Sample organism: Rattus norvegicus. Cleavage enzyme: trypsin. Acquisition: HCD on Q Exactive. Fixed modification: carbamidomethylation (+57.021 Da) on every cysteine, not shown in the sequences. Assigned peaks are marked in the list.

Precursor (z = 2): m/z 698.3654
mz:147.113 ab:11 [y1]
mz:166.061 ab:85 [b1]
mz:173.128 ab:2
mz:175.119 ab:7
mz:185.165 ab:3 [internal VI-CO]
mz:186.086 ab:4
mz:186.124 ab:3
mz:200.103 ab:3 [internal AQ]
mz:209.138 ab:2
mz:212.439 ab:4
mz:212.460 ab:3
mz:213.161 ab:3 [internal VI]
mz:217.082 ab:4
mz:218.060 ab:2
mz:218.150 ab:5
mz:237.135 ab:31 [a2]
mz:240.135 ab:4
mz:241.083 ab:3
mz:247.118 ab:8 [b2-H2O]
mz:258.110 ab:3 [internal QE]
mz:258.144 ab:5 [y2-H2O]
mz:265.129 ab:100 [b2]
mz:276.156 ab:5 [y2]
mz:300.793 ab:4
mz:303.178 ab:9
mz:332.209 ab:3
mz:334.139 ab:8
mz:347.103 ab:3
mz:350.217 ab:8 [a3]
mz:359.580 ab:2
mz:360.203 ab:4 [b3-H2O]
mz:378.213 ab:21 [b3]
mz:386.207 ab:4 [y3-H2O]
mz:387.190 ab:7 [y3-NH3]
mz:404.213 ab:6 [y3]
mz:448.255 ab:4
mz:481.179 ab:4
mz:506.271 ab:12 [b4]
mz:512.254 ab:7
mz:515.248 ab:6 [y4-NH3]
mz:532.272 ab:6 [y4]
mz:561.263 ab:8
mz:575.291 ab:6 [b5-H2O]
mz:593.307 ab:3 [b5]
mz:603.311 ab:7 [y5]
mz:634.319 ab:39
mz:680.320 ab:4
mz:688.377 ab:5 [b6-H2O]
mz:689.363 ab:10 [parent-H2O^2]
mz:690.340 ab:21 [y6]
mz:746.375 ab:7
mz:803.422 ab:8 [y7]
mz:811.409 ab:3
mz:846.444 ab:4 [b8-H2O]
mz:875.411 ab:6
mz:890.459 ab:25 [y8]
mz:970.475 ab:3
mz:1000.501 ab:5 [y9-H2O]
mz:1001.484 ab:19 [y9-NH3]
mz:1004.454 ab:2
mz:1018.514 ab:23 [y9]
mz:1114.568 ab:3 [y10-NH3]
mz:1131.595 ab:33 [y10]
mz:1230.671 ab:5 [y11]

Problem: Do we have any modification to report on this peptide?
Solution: Yes, it bears formylation on the N-terminus.

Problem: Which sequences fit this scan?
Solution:
1) [+27.9949]-HVIQSISAQQEK (0.90)

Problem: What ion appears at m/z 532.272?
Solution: mz=532.272; ion=y4; description=the last 4 residues (QQEK), charge 1+